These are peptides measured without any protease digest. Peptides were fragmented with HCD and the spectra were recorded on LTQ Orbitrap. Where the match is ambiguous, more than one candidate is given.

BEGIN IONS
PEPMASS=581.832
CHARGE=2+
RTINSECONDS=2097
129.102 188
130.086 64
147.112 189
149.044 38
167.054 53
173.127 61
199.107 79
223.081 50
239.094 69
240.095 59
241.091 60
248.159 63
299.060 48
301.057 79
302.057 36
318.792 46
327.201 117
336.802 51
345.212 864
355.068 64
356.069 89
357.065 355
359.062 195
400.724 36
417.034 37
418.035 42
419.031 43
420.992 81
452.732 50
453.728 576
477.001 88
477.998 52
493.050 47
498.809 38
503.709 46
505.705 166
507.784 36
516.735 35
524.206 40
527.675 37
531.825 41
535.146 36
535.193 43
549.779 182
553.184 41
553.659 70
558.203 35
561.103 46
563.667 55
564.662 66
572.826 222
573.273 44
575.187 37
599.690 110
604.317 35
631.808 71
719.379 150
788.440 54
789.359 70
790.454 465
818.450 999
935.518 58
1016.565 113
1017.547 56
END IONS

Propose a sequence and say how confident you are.
ARFGISSVPTK
Certainty: 99%
Alternatives: -

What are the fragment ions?
m/z 129.102: y1-H2O+
m/z 130.086: y1-NH3+
m/z 147.112: y1+
m/z 248.159: y2+
m/z 327.201: y3-H2O+
m/z 345.212: y3+
m/z 400.724: b8-H2O++
m/z 572.826: precursor-H2O++
m/z 719.379: b7+
m/z 788.440: y8+
m/z 790.454: a8+
m/z 818.450: b8+
m/z 935.518: y9+

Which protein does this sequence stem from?
SAP domain-containing ribonucleoprotein (SARNP, P82979), residues 125 to 135.